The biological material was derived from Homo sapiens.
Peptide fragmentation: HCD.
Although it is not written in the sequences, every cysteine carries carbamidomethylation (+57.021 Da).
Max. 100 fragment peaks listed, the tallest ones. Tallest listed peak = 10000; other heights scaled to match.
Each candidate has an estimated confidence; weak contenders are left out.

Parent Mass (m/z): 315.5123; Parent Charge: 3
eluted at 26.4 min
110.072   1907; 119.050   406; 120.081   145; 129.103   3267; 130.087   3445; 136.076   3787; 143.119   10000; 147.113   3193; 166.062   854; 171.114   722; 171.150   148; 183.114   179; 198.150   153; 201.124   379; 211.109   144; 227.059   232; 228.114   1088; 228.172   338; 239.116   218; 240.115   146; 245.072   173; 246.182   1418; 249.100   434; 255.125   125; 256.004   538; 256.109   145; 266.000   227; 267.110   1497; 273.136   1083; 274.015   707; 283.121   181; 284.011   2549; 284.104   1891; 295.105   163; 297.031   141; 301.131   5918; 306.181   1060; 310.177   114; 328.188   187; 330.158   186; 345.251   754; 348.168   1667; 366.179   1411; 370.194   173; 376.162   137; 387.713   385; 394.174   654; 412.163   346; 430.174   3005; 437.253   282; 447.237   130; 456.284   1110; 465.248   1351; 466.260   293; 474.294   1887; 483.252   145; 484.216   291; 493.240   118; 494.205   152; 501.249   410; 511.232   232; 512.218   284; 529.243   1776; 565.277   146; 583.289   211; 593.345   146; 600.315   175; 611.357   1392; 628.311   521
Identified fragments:
147.113  y1 +K
246.182  y2 +V
345.251  y3 +V
474.294  y4 +E
611.357  y5 +H
306.181  y5 2+
387.713  y6 2+ +Y
171.114  b2 +GL
129.103  y1-H2O
130.087  y1-NH3
228.172  y2-H2O
456.284  y4-H2O
593.345  y5-H2O
143.119  a2
239.116  internal HE-CO
249.100  internal HE-H2O
267.110  internal HE
273.136  internal YH-CO
301.131  internal YH
310.177  internal EVV-H2O
328.188  internal EVV
348.168  internal HEV-H2O
366.179  internal HEV
412.163  internal YHE-H2O
430.174  internal YHE
465.248  internal HEVV
529.243  internal YHEV
110.072  Imm-H
136.076  Imm-Y
Call: GLYHEVVK [99%]
Backbone bonds with an ion: 6 of 7
Protein match: Histone-lysine N-methyltransferase SMYD1 (SMYD1, Q8NB12)
Position in protein: 323-330
Stretches of unproven order: G1-L2